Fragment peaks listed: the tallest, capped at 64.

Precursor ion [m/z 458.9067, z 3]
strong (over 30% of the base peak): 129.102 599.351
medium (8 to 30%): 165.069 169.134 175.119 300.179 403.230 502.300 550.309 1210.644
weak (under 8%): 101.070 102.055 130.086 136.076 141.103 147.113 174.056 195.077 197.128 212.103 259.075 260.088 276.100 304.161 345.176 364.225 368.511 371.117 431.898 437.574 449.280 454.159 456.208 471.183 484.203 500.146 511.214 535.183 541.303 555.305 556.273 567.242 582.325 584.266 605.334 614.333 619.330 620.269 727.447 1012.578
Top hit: M[+15.9949]QSDGLKPVVER [secure]
Theoretical neutral mass: 1373.6973 Da
Precursor mass error: +0.7 ppm
Backbone bonds with an ion: 11 of 11
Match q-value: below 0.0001
Protein match: Mitochondrial 2-oxoglutarate/malate carrier protein (SMACR_12602, A0A8S8ZQB5)
Protein positions: 171-182
Protein's organism: Sordaria macrospora
Residues whose order the peaks leave open: none
Ion assignments:
mz,ion
599.351,y(5)
300.179,y(5)²⁺
403.230,y(3)
1210.644,y(11)-NH3
502.300,y(4)
550.309,y(10)²⁺
175.119,y(1)
169.134,PV-CO internal
449.280,y(8)²⁺
1012.578,y(9)
584.266,b(6)-CH4SO
727.447,y(6)
364.225,y(6)²⁺
437.574,prec-CH4SO³⁺
276.100,b(2)
197.128,PV internal
260.088,SDG internal
304.161,y(2)
101.070,Imm-Q
471.183,b(5)-CH4SO
212.103,b(2)-CH4SO
259.075,b(2)-NH3
605.334,y(11)-H2O²⁺
535.183,b(5)
582.325,y(5)-NH3
614.333,y(11)²⁺
102.055,Imm-E
541.303,y(10)-H2O²⁺

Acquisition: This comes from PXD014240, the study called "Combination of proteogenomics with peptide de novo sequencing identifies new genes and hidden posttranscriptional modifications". The sample comes from Sordaria macrospora. Sample conditions: strain: R19027 (wild type); genotype: wild type; genome: PRJNA391581; material: mycelium; time: 7 days; medium: BMM liquid medium; method: trypsin digestion, pH 8. Proteins were digested with trypsin.